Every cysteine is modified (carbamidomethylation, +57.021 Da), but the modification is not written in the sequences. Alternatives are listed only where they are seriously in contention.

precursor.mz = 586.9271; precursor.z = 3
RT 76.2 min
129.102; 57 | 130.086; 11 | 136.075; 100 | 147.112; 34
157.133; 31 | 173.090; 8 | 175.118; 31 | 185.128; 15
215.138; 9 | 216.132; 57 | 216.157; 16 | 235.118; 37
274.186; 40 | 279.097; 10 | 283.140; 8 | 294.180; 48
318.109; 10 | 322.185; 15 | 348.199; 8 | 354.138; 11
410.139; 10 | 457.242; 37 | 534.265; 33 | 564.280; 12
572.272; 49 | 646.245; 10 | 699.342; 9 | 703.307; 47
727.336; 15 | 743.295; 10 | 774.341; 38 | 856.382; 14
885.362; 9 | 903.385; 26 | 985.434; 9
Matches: {"LPHTDYEEAMDYFK": 0.99}
Mass error: -0.7 ppm
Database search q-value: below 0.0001
Assignments: y1-H2O+ 129.10, y1-NH3+ 130.09, immonium Y 136.08, y1+ 147.11, internal PH 235.12, internal DY 279.10, y2+ 294.18, internal AMD 318.11, b3+ 348.20, internal HTD 354.14, internal MDY 410.14, y3+ 457.24, b5+ 564.28, y4+ 572.27, a6+ 699.34, y5+ 703.31, b6+ 727.34, internal PHTDYE 743.30, y6+ 774.34, b7+ 856.38, y7-H2O+ 885.36, y7+ 903.39, b8+ 985.43

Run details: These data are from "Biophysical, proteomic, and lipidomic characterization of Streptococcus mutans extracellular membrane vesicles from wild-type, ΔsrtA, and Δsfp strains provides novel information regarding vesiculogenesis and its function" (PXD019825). Derived from Streptococcus mutans serotype C. Streptococcus mutans wild type and deletion mutants of sortase A and the 4'-phosphopantetheinyl transferase Sfp were compared. These runs are the proteomes of cytoplasmic membrane preparations from each strain. The design tests how the gene deletions change the membrane proteome. Conditions of this sample: material: cytoplasmic membrane; medium: Terleckyj defined medium; genotype: srtA deletion. The digesting enzyme was trypsin. Measurements were performed with Q Exactive HF as the instrument.